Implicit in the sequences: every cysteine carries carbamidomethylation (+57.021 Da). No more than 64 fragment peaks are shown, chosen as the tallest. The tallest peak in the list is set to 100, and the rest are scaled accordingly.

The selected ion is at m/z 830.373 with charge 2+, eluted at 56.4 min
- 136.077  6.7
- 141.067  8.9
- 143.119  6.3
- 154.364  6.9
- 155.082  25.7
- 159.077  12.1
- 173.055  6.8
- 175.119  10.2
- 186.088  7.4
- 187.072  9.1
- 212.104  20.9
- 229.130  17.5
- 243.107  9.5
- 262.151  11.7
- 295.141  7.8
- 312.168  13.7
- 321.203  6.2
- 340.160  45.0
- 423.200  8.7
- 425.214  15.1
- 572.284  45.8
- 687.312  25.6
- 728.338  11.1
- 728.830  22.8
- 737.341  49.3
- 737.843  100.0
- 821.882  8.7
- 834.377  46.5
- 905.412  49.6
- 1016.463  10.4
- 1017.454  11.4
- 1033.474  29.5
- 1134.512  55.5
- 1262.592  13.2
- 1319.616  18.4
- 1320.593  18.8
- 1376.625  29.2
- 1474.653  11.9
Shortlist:
1. GEPGGQTQAFDFYSR (99%)
Modifications: none; Molecular formula: C73H102N20O25; Intensity explained: 70%; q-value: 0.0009; Measured neutral mass: 1658.731 Da; Residues whose order the peaks leave open: G1-E2
Peaks accounted for:
y1	175.119
y2	262.151
y3	425.214
y4	572.284
y5	687.312
y6	834.377
y7	905.412
y8	1033.474
y9	1134.512
y10	1262.592
y11	1319.616
y12	1376.625
y13(2+)	737.341
b2	187.072
y13-H2O(2+)	728.338
y13-NH3(2+)	728.830
a2	159.077
internal-PG	155.082
internal-GQ	186.088
internal-PGG	212.104
internal-GGQ	243.107
internal-PGGQ	340.160
imm Y	136.077

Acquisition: Sample species: Homo sapiens. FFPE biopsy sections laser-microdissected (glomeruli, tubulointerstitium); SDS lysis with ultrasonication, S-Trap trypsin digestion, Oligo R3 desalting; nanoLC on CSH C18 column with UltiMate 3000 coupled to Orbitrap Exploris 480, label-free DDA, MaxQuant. Sample details: material: laser-microdissected kidney biopsy tissue (FFPE); clinical group: idiopathic nephrotic syndrome. The protein sample was treated with trypsin for digestion. Instrument used: Orbitrap Exploris 480. Fragmentation used: HCD.